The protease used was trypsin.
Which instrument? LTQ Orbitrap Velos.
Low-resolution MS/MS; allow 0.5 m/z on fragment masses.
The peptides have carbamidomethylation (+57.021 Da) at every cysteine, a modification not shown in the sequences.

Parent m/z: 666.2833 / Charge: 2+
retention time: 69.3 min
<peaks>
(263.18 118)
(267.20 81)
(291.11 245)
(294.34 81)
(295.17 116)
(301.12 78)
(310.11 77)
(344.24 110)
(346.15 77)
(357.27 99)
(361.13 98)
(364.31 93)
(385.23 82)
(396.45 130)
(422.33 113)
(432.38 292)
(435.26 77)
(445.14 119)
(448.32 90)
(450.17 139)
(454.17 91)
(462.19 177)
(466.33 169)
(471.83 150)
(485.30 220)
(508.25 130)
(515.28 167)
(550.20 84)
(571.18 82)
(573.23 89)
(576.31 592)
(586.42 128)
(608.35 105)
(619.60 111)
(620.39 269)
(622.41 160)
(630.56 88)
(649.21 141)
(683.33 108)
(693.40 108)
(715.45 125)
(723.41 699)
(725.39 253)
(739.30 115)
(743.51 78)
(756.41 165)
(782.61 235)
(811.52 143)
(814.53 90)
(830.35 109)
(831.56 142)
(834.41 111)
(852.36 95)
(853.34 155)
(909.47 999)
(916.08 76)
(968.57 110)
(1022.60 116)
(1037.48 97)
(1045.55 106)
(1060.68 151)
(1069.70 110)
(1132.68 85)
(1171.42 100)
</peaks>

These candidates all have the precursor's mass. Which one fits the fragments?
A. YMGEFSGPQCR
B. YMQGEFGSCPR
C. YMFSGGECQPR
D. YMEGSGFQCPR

The peptide is YMQGEFGSCPR (B). Matched b and y fragment ions: 3 for A, 9 for B, 4 for C and 4 for D.

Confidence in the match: confident
Annotated peaks:
a2 267.20
b2 295.17
y3 432.38
b4-H2O 462.19
y5 576.31
y6 723.41
b6 756.41
y7-H2O 834.41
y7 852.36
y8 909.47
y9 1037.48